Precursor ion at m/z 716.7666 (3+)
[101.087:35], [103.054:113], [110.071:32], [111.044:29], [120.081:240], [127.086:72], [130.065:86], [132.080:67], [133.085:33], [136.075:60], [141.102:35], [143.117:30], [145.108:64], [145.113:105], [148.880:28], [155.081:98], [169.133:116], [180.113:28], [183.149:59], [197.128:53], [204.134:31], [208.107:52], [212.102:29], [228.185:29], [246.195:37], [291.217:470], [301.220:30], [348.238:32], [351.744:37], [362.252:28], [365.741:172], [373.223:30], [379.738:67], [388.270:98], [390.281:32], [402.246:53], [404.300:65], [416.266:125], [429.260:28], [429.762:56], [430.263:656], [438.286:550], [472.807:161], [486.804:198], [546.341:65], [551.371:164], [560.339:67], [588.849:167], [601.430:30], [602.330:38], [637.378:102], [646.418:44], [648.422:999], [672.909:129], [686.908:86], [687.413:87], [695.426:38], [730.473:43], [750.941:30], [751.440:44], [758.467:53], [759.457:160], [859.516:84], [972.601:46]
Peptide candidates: {"(+144.10)-IAK(+144.10)EEIFGPVQPLFK(+144.10)": "99%"}
Modifications: an iTRAQ 4-plex tag on the N-terminus, an iTRAQ 4-plex tag on K3 and an iTRAQ 4-plex tag on K15; Formula: C95[13C]9H166N21[15N]3O24; Error: +2.8 ppm; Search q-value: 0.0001; Protein: Aldehyde dehydrogenase X, mitochondrial (ALDH1B1, P30837); Position in protein: 412-426; Organism: Homo sapiens; Measured neutral mass: 2147.278 Da; Stretches of unproven order: I1-K3
Fragment assignments:
ion	m/z
imm F	120.081
GP-CO internal	127.086
GP internal	155.081
PV-CO internal	169.133
PV internal	197.128
y(1)	291.217
b(3)++	301.220
b(4)++	365.741
K(+144.10)E internal	402.246
y(6)-NH3++	429.762
b(5)++	430.263
y(2)	438.286
b(6)++	486.804
y(3)	551.371
b(7)++	560.339
b(8)++	588.849
b(3)	601.430
AK(+144.10)EE internal	602.330
b(9)++	637.378
y(4)	648.422
b(10)++	686.908
b(10)++ isotope	687.413
b(4)	730.473
b(11)++	750.941
b(11)++ isotope	751.440
y(5)-NH3	759.457
b(5)	859.516
b(6)	972.601

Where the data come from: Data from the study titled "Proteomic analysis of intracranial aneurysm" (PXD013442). Species: Homo sapiens. Sample details: material: brain vessel tissue; groups in itraq mix: control and three intracranial aneurysm subgroups (pooled). Peptides were produced with trypsin as the protease. Run on LTQ Orbitrap, fragmented with HCD.